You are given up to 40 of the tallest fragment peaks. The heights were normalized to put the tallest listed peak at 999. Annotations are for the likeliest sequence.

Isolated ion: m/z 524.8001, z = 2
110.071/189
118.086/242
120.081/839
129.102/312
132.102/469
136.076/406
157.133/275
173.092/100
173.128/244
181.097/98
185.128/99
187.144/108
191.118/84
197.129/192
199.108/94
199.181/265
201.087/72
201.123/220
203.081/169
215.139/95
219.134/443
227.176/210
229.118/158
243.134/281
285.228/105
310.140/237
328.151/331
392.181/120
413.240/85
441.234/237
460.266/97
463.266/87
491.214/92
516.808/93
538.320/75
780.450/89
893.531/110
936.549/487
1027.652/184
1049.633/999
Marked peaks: 118.086 -> y1, 219.134 -> y2, 199.108 -> b2, 328.151 -> b3, 441.234 -> b4, 201.123 -> y2-H2O, 181.097 -> b2-H2O, 310.140 -> b3-H2O, 413.240 -> a4, 136.076 -> Imm-Y
Likeliest peptide: PTEILYLTV, secure, 99%
PTMs: none
Calculated monoisotopic mass: 1047.5852 Da
Precursor error: +0.4 ppm
Protein match: Phosphatidylinositol-3,5-bisphosphate 3-phosphatase MTMR14 (MTMR14, Q8NCE2)
Location: 360-368
Order not fixed by the main ion series: P1-T2, L5-L7

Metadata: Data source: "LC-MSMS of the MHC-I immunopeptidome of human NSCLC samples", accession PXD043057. The sample was obtained from Homo sapiens. Recorded for this sample: material: lung tumor tissue; clinical group: non-small cell lung carcinoma; extract: MHC class I immunoprecipitation (W6/32), eluted peptides. A protease was not used on the sample before the peptides were measured. The measurements were made on orbitrap.